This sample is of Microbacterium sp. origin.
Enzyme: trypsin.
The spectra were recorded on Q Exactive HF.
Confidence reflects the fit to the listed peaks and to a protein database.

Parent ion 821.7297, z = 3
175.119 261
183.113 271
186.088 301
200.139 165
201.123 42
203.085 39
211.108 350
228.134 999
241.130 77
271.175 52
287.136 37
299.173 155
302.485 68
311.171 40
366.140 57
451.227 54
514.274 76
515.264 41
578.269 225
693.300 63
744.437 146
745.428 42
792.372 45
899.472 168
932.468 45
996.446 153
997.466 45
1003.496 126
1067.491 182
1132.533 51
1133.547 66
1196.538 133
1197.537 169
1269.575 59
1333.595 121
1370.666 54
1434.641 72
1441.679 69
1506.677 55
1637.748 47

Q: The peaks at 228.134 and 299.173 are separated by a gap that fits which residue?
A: Delta = 71.039; match: alanine (A) (residue mass 71.037).

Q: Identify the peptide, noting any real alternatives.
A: INAGGTTVLMATHEAGFVDQM[+15.9949]QR, 99%

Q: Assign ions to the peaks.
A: 228.13 is b2; 211.11 is b2-NH3; 186.09 is int(NA); 183.11 is int(TV-H2O); 175.12 is y1; 578.27 is y4; 1067.49 is y9; 1197.54 is y10 iso1; 200.14 is a2; 299.17 is b3; 996.45 is y8; 1196.54 is y10; 1003.50 is y9-CH4SO; 1333.60 is y11; 514.27 is y4-CH4SO; 1434.64 is y12; 1441.68 is y13-CH4SO; 693.30 is y5; 271.18 is a3; 1132.53 is y10-CH4SO; 792.37 is y6; 201.12 is int(TV); 203.09 is int(MA); 287.14 is int(AGGT)